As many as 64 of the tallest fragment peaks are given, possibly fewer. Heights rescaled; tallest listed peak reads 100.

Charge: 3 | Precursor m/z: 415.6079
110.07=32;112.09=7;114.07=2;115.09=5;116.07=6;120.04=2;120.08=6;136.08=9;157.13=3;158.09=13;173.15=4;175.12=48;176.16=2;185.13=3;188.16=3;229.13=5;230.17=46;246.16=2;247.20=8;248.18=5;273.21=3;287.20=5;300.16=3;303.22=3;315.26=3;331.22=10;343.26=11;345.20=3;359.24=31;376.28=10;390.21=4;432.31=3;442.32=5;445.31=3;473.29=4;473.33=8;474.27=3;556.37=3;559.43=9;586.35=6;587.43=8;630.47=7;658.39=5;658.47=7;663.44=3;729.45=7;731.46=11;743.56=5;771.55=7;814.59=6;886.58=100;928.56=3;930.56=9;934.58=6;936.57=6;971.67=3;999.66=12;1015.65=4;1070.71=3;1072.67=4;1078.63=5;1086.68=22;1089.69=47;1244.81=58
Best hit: [+229.1629]-K[+229.1629]ALDLAR
Assignment confidence: 0.75
Alternative assignments: [+229.1629]-K[+229.1629]ALDIAR (confidence 0.25)
Identified fragments for the first candidate: 175.12 is y1, 246.16 is y2, 359.24 is y3, 474.27 is y4, 658.39 is y6, 587.43 is b1, 658.47 is b2, 771.55 is b3, 886.58 is b4, 999.66 is b5, 1070.71 is b6, 158.09 is y1-NH3, 229.13 is y2-NH3, 559.43 is a1, 630.47 is a2, 743.56 is a3, 971.67 is a5, 1244.81 is prec, 300.16 is int. ALD, 112.09 is imm. R-NH3, 230.17 is intact tag

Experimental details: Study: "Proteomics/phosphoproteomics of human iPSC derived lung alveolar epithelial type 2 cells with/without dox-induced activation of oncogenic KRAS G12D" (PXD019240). The sample comes from Homo sapiens. Sample conditions: strain: iPSC line with NKX2-1 GFP and SFTPC tdTomato reporters; material: iPSC-derived alveolar epithelial type 2 cells; genotype: doxycycline-inducible KRAS G12D in AAVS1; extract: whole proteome; tmt mix: doxycycline vs vehicle. Protein digestion was performed with trypsin. Instrument: Q Exactive HF-X. Charge deconvolution was applied to those fragments whose charge was readable.